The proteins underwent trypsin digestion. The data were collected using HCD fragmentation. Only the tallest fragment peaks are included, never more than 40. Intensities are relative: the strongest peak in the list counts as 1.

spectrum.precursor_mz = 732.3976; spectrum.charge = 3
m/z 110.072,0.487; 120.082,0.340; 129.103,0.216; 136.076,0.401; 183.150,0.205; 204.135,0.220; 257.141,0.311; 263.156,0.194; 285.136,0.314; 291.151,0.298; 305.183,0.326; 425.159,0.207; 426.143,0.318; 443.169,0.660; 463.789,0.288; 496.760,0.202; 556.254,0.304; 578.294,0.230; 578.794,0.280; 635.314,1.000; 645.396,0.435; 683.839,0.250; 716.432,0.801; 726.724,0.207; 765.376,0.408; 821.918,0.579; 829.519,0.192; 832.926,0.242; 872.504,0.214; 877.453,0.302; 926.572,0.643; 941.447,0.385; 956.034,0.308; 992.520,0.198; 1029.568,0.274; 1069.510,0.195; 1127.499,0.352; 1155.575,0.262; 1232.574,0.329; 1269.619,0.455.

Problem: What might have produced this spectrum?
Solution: HFGLRFYAYNPLAGGLLTGK, 99%

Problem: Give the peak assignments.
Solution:
110.07,imm(H)
120.08,imm(F)
129.10,y1-H2O
136.08,imm(Y)
204.14,y2
257.14,a2
285.14,b2
305.18,y3
463.79,y10++
496.76,b8++
578.29,b9++
578.79,b9++ iso1
635.31,b10++
645.40,y7
683.84,b11++
716.43,y8
726.72,parent-NH3+++
829.52,y9
832.93,b15++
926.57,y10
956.03,y18++
992.52,b8
1029.57,y19++
1155.58,b9
1269.62,b10

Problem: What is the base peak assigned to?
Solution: m/z 635.314 is due to b10++, that is, the first 10 residues (HFGLRFYAYN), charge 2+.

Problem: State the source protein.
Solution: Aflatoxin B1 aldehyde reductase member 2 (AKR7A2, O43488), residues 217 to 236 (other genes whose proteins hold it: 1).

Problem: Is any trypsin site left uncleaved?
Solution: The number of missed sites is 1: after R5.

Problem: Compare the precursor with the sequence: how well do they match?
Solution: Theoretical m/z = 732.3969, thus error = +1.0 ppm.